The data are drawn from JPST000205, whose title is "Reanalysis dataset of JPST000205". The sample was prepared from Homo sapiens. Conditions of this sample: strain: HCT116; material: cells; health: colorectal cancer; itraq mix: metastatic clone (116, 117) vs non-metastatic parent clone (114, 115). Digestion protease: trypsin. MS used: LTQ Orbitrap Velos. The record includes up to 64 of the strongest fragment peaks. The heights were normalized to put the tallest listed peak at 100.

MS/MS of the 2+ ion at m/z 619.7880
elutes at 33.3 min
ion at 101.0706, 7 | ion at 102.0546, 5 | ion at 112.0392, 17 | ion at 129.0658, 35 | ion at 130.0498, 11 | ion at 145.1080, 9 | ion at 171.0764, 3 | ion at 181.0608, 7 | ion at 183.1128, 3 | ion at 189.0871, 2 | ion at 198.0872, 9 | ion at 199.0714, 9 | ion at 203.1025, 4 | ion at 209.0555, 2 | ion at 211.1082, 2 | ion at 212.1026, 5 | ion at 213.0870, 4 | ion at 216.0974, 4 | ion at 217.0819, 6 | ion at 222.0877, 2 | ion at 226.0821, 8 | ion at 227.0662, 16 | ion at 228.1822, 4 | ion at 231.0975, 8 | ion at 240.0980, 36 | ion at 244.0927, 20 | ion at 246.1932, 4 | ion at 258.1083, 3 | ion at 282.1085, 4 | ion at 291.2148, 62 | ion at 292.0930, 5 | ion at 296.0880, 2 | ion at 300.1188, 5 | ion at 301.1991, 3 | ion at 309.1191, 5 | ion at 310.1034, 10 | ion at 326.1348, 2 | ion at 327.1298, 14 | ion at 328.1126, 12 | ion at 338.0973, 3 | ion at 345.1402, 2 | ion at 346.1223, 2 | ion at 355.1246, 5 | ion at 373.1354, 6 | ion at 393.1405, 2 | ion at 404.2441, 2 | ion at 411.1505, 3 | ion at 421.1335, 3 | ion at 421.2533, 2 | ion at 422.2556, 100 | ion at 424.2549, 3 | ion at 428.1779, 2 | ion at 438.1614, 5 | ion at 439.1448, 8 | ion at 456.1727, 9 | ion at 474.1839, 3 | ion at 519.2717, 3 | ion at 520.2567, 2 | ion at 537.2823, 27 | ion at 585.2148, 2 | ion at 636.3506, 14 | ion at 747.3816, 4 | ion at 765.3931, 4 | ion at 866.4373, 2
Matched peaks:
y_1: 291.2148
y_2: 422.2556
y_3: 537.2823
y_4: 636.3506
y_5: 765.3931
y_6: 866.4373
b_1: 130.0498
b_2: 258.1083
b_3: 373.1354
b_4: 474.1839
y_2-H2O: 404.2441
y_3-H2O: 519.2717
y_3-NH3: 520.2567
y_5-H2O: 747.3816
b_2-H2O: 240.0980
b_3-H2O: 355.1246
b_4-H2O: 456.1727
b_5-H2O: 585.2148
a_1: 102.0546
a_3: 345.1402
DT-CO internal: 189.0871
DT-H2O internal: 199.0714
TE-CO internal: 203.1025
TE-H2O internal: 213.0870
QD-CO internal: 216.0974
DT internal: 217.0819
TE internal: 231.0975
QD internal: 244.0927
DTE-H2O internal: 328.1126
DTE internal: 346.1223
imm Q: 101.0706
cleaved tag: 145.1080
Proposed peptides:
1. [+42.0106]-SQDTEVDMK[+144.1021]	99%
Modified residues: acetylation on the N-terminus and an iTRAQ 4-plex tag on K9; Calculated mass: 1237.5618 Da; Share of listed intensity explained: 66%; Cleavages seen: 8 of 8; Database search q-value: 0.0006; Observed mass: 1237.561 Da